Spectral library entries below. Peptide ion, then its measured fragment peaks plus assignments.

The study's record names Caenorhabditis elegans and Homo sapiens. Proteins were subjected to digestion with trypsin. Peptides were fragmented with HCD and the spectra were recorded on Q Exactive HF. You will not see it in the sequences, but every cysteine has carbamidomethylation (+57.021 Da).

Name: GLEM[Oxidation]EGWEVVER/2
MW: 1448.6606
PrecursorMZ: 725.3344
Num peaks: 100
101.071 7
102.055 19 imm E
110.071 22
120.081 65
129.102 67
130.086 20
136.076 49
142.122 7
143.118 100 a2
147.113 40
157.133 13
159.077 11
159.092 34 imm W
159.112 37
167.081 10
169.097 8
171.113 57 b2
175.119 61 y1
183.148 37
185.092 12
185.128 15
185.165 13
187.107 26
187.144 14
191.118 9
195.075 13
196.060 12
197.129 6
201.124 9
204.134 7
211.143 17
213.086 15
215.139 11
218.150 7
219.113 16
226.154 7
235.117 14
243.134 8
244.165 48
249.159 43
256.166 13
259.074 40
277.085 37
277.120 6
277.154 44
284.171 9
294.180 7
298.151 8
300.155 17 b3
303.655 36
312.191 13
324.119 8
334.107 9 int(M[Oxidation]EG)
334.176 27
348.191 8
363.209 8
369.249 7
373.148 8 int(EGW)
381.140 6
381.225 26
388.116 7
390.237 9
402.234 28
403.229 45 y3
405.212 7
419.225 13
445.139 10
461.274 6
487.301 8
489.264 8
502.299 34 y4
584.318 15
631.339 45 y5
696.401 11
747.366 11
760.398 16
761.390 8
804.383 28
805.398 14
817.429 30
829.432 8
844.894 6
874.440 84 y7
917.464 14
923.472 9
930.493 16
931.481 9
960.515 8
985.463 11
988.503 10
989.481 7
1003.484 49 y8
1024.505 11
1025.522 8
1059.549 13
1086.522 20 y9-CH4SO
1150.515 11 y9
1172.628 7
1197.542 7
1216.571 6
Confidence: confident, 99%

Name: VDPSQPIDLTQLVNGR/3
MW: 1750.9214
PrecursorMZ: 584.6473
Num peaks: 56
129.102 32
130.086 16
136.075 18
143.118 21
147.112 22
157.097 15
158.092 16 y1-NH3
167.081 16
169.097 33
169.134 12
173.758 12
175.118 31 y1
183.148 55 int(PI-CO)
185.166 11
187.090 12
187.107 28 a2
197.128 14
201.122 24
202.119 12 int(TQ-CO)
211.143 34 int(PI)
212.102 15 int(TQ-H2O)
214.153 14
215.102 28 b2
216.101 11
230.114 17 int(TQ)
243.135 12
295.138 54 int(PSQ-H2O)
303.660 50
312.154 13 b3
313.149 51 int(PSQ)
326.169 68 int(PID)
328.165 15
329.157 12 y3-NH3
330.162 19 int(DLT)
346.185 57 y3
439.256 16 int(PIDL)
445.252 100 y4
495.289 18
509.237 16 b5-H2O
522.289 15
523.287 18 int(PSQPI)
527.245 28 b5
530.256 17
558.331 95 y5
621.305 13
638.312 23 int(PSQPID)
668.377 16 y12-H2O++
669.371 26 y6-NH3
686.390 62 y6
787.444 34 y7
810.411 17
813.475 13
1015.560 27 y9
1016.540 13
1132.231 13
1226.682 14
Confidence: confident, 99%

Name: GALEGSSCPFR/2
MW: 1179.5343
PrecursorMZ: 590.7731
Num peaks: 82
84.044 5 imm E-H2O
84.081 14
86.096 100 imm L/I
86.102 3
90.036 2
97.979 2
101.071 7 a2
102.055 5 imm E
102.062 2
104.053 2
110.071 8
112.050 3
116.070 2
120.080 6 imm F
126.736 2
129.065 6 b2
129.102 17
130.086 6
133.042 5 imm C(cam)
136.075 9
139.049 2
145.939 2
147.112 13
152.057 4
157.133 5 int(AL-CO)
159.112 5
169.133 2
171.076 2
173.091 3
175.118 17 y1
185.127 2 int(AL)
187.071 3 int(EG)
187.107 7
187.143 12
197.128 8
199.181 2
201.123 3
213.032 6
213.085 2
215.139 15 int(LE-CO)
216.137 2
234.089 3
234.143 5
242.149 15 b3
243.132 12 int(LE)
258.106 2
267.135 2
285.144 3
286.147 4
288.203 4
303.629 5
303.671 4
305.182 2
310.174 3
343.198 3
357.183 3
359.203 2
373.208 4
390.598 2
402.212 7 y3-NH3
419.239 11 y3
420.237 3
445.133 2
460.240 3
572.290 5
573.308 2
579.265 5 y4
599.348 3
666.294 7 y5
717.335 2
720.385 2
753.328 8 y6
754.364 3
787.426 2
793.342 3
810.354 40 y7
812.384 2
910.909 2
919.275 2
921.384 5 y8-H2O
939.396 19 y8
941.376 2
Confidence: confident, 99%

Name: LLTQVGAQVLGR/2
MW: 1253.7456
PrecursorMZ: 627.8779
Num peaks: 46
101.071 42 imm Q
102.055 28
108.451 12
110.071 51
110.607 14
112.922 13
115.086 15
119.081 14
120.081 82
129.102 54
130.086 19
136.075 34
139.806 11
143.117 16
143.317 12
147.113 41
169.097 13
171.113 15
173.128 14
174.158 12
175.119 33 y1
183.894 13
185.090 12
185.166 22
187.070 12
187.144 14
199.181 74 a2
200.139 13
201.122 19
212.102 16
226.118 15
227.175 34 b2
230.112 58
232.140 31 y2
242.150 17
283.142 15
303.623 24
303.665 52
345.218 12 y3
527.353 17
643.383 15 y6
700.404 100 y7
786.572 14
799.478 62 y8
956.435 13
1028.579 22 y10
Confidence: confident, 99%

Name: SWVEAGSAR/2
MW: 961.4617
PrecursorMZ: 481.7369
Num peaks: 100
70.029 3
70.065 54
72.081 54 imm V
72.085 4
74.060 19
83.060 3
84.044 12 imm E-H2O
84.081 19
85.040 4
86.096 58
87.055 7
88.039 7
101.071 5 int(AG-CO)
102.055 8 imm E
104.053 5
110.071 17
112.086 5 imm R-NH3
113.071 3
115.050 34
115.086 5
116.071 3
120.081 11
129.066 9 int(AG)
129.102 18
130.065 13
130.086 10
131.081 6 int(SA-CO)
132.081 33
136.075 17
141.101 4
143.117 3
147.113 13
152.071 5
153.101 3
155.081 5
155.118 3
157.060 2
157.134 4
158.092 7 y1-NH3
159.076 6 int(SA)
159.092 10 imm W
167.081 4
169.098 3
169.133 10
170.060 3
171.076 2
173.128 3
175.119 42 y1
176.120 3 y1 iso1
183.092 3
183.113 6
185.091 3
186.123 3
187.086 51
187.144 3
195.074 2
197.128 5
199.071 2
200.139 20
201.123 9 int(VE-CO)
215.139 2
216.098 4 int(AGS)
223.156 3
228.134 4
229.096 4
229.116 8 int(VE)
240.096 2
241.080 2
246.123 95 a2
246.153 4 y2
253.165 9
256.130 4
258.161 5
269.126 3
270.194 4
272.171 3
274.118 100 b2
274.187 25
288.201 12
290.150 2
300.156 2 int(VEA)
302.115 3
303.659 11
327.130 5
355.168 2
373.184 7 b3
390.209 18 y4
410.287 6
417.244 3
444.220 3 y5-NH3
461.246 50 y5
502.296 2
572.279 7 y6-H2O
573.273 3
590.288 58 y6
642.359 4
689.357 67 y7
706.352 5
733.383 5
803.389 2
Confidence: confident, 99%